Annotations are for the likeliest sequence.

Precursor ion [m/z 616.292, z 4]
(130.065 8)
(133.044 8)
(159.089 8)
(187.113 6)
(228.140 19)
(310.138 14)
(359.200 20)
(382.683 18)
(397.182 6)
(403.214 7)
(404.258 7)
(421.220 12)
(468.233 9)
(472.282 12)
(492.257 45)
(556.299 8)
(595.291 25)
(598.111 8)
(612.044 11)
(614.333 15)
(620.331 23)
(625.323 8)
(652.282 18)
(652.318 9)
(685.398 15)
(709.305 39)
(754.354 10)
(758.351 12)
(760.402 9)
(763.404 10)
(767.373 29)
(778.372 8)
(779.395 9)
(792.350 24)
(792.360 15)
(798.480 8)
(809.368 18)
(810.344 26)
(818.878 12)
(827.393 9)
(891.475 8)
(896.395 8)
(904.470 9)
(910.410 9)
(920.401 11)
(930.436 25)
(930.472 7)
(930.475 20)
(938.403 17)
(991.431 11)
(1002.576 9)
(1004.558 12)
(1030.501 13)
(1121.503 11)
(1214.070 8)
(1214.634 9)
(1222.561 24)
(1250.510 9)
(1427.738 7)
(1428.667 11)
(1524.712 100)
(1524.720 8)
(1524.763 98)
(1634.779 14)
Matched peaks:
- C(cam) immonium, 133.044
- int PPD, 310.138
- b3-H2O, 403.214
- y3, 404.258
- b3, 421.220
- b4, 492.257
- prec-NH3++++, 612.044
- y5, 620.331
- b5, 652.282
- b6, 709.305
- y12-NH3++, 754.354
- b13-NH3++, 758.351
- b7-H2O, 792.350
- b7, 810.344
- b8-H2O, 920.401
- y7, 930.472
- b8, 938.403
- y12, 1524.720
- y13-H2O, 1634.779
Rank 1: RYTAC(cam)GTQPPDWVYFTDEKK (prob. 0.90)
Calculated mass: 2461.1372 Da | Share of listed intensity explained: 30% | Backbone bonds with an ion: 9 of 19 | Source protein: CUB domain-containing protein (D915_010349, A0A2H1BS07) | Residues: 106-125 | Measured neutral mass: 2461.139 Da | Stretches of unproven order: R1-T3, P9-V13, Y14-F15, T16-D17, E18-K20

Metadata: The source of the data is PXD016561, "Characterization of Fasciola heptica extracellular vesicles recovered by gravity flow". The analysed material came from Fasciola hepatica. Conditions of this sample: material: extracellular vesicles from excretory-secretory products; time: adult stage, 5 h culture; extract: gravity flow dialysis isolation. Protease for the digest: trypsin.